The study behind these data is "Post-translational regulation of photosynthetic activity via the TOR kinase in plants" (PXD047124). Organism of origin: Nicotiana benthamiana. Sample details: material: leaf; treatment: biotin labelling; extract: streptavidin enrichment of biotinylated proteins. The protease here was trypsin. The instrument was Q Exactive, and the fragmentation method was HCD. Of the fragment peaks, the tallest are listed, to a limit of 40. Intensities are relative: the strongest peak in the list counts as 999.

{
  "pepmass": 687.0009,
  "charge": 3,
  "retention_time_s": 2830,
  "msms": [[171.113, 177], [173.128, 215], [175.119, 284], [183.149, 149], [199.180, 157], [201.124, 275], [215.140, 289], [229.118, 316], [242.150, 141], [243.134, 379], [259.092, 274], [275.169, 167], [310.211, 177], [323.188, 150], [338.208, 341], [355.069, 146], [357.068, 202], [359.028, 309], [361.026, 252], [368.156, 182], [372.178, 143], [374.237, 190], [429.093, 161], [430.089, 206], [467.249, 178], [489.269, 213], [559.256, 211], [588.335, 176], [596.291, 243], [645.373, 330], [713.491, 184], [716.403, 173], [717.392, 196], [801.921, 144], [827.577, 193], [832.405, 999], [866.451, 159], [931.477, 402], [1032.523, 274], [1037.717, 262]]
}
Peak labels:
| m/z | ion |
|---|---|
| 275.169 | y2 +QK |
| 374.237 | y3 +V |
| 489.269 | y4 +D |
| 588.335 | y5 +V |
| 832.405 | y7 +DE |
| 931.477 | y8 +V |
| 1032.523 | y9 +T |
| 338.208 | b3 +(pyro)-QLI |
| 467.249 | b4 +E |
| 596.291 | b5 +E |
| 310.211 | a3 |
| 372.178 | int(IEE) |
Suggested sequence: (pyro)-QLIEEVANM(ox)TVDEVDVQK (prob. 0.99)
Error: -0.9 ppm
Bond coverage: 10 of 17
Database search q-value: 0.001
Observed mass: 2057.981 Da